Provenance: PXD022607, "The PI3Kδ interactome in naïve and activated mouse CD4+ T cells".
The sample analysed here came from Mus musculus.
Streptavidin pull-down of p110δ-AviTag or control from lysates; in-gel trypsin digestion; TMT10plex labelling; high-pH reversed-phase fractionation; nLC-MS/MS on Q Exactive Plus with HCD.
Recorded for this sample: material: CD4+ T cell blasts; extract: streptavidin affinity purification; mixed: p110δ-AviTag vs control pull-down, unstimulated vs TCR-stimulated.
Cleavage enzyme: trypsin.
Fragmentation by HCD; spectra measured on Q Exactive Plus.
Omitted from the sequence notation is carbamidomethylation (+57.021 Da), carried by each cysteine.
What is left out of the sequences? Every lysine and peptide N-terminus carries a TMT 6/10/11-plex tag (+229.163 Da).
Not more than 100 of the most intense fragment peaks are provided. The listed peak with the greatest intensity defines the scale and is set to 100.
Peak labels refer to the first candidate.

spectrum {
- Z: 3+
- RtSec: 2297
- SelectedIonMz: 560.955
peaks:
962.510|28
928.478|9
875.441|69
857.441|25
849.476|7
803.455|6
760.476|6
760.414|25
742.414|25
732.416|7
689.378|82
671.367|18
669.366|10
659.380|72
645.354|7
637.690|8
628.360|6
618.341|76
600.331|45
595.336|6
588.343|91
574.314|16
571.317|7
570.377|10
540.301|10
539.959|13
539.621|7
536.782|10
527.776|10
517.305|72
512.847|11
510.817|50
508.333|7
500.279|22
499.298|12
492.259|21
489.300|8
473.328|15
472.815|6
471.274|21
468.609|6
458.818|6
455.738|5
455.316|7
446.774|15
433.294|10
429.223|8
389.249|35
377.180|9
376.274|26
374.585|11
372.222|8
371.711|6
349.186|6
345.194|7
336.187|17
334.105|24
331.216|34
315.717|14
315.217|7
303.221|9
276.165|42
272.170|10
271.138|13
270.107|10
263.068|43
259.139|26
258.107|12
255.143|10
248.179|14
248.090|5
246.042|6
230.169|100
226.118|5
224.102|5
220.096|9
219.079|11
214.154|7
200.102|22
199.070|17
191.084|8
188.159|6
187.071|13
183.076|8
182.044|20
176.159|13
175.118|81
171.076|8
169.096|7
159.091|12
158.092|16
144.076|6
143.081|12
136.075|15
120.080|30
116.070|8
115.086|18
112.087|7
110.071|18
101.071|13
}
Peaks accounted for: 175.118 is y1 | 276.165 is y2 | 389.249 is y3 | 517.305 is y4 | 588.343 is y5 | 659.380 is y6 | 331.216 is b1 | 618.341 is b3 | 689.378 is b4 | 760.414 is b5 | 875.441 is b6 | 158.092 is y1-17 | 259.139 is y2-17 | 372.222 is y3-17 | 499.298 is y4-18 | 500.279 is y4-17 | 571.317 is y5-17 | 742.414 is y7-64 | 857.441 is y8-64 | 928.478 is y9-64 | 600.331 is b3-18 | 671.367 is b4-18 | 303.221 is a1 | 489.300 is a2 | 732.416 is a5 | 539.621 is parent-64^3 | 115.086 is int AA-28 | 143.081 is int AA | 187.071 is int AD | 191.084 is int M(+15.99)A-28 | 200.102 is int AQ | 219.079 is int M(+15.99)A | 258.107 is int AAD | 263.068 is int DM(+15.99) | 271.138 is int AAQ | 334.105 is int ADM(+15.99) | 101.071 is imm. Q | 112.087 is imm. R-17 | 159.091 is imm. W | 230.169 is whole tag | 539.959 is parent-64^3 iso1
Assignment: TWTAADM(+15.99)AAQITR
Confidence: 99%
Other contenders: none
PTMs: oxidation on M7
Monoisotopic mass: 1679.8504 Da
Share of listed intensity explained: 65%
Bonds covered: 11 of 12
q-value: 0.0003
Observed mass: 1679.843 Da
Residues whose order the peaks leave open: W2-T3